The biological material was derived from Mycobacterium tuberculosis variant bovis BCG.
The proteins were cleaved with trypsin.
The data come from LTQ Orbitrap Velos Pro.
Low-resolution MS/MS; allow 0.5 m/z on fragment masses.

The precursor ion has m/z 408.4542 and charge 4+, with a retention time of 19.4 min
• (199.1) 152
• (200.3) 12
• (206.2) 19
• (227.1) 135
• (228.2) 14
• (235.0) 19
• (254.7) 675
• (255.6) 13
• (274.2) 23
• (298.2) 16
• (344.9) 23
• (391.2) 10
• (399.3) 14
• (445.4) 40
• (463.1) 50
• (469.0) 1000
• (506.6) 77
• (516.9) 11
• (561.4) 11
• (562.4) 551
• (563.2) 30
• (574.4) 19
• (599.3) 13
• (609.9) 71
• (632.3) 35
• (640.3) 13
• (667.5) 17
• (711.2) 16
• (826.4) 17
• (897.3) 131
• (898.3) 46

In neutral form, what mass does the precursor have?
Taking the proton mass 1.00728 off the m/z and then multiplying by 4 gives 1629.788 Da.

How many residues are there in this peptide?
The peptide is 16 residues long.

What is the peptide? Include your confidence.
IIADADTGHGGDPHVR
ID confidence: 0.99

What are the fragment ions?
y2+ 274.2 | y4++ 254.7 | y10+++ 344.9 | y12++ 609.9 | y13+++ 445.4 | y14+++ 469.0 | y15+++ 506.6 | b2+ 227.1 | b12++ 562.4 | a2+ 199.1